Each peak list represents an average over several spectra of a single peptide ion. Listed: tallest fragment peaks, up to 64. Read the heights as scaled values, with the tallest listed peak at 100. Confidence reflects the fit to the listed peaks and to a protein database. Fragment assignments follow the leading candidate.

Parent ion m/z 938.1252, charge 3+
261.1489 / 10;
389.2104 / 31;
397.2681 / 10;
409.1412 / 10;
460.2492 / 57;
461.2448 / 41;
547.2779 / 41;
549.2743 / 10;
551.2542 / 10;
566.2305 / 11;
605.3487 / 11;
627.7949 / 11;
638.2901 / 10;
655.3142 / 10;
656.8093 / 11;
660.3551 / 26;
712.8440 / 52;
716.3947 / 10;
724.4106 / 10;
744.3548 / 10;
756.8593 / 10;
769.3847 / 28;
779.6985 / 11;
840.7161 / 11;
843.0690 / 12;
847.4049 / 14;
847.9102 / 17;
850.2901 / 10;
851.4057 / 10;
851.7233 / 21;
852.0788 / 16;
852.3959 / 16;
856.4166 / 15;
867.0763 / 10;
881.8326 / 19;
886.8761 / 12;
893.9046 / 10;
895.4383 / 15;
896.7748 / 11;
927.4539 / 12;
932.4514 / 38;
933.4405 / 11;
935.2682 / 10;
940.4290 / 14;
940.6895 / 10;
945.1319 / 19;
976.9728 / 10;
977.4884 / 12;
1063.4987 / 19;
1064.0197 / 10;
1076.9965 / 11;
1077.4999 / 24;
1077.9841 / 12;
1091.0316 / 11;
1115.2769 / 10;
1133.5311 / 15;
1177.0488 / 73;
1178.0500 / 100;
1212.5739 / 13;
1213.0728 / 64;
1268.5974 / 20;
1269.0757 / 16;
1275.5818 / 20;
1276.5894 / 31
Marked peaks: 547.28 y(5), 660.36 y(6) +I, 551.25 y(9)++ +YDY, 1275.58 y(11) +SS, 638.29 y(11)++, 744.35 y(13)++ +VL, 976.97 y(18)++, 1212.57 y(23)++, 1276.59 y(24)++ +Q, 851.41 y(24)+++, 389.21 b(3) +LFQ, 460.25 b(4) +A, 627.79 b(12)++, 712.84 b(14)++ +AV, 769.38 b(15)++ +L, 856.42 b(17)++ +SS, 1077.00 b(20)++ +YDY, 1133.53 b(21)++ +I, 1177.05 b(22)++ +S, 847.40 b(17)-H2O++, 847.91 b(17)-NH3++, 932.45 prec-NH3+++, 977.49 y(18)++ iso1, 1077.50 b(20)++ iso1, 1077.98 b(20)++ iso2
Match: LFQAPMGDGTHVAVLSSYDYISQGQK - probable, 90%
Molecular formula: C125H190N32O40S | Intensity explained: 48% | Bonds covered: 12 of 25 | Order not shown by the fragments: L1-F2, P5-D8, G9-V12, Y18-Y20, Q23-K26

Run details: Sample from Zea mays. Peptide fragmentation: CID.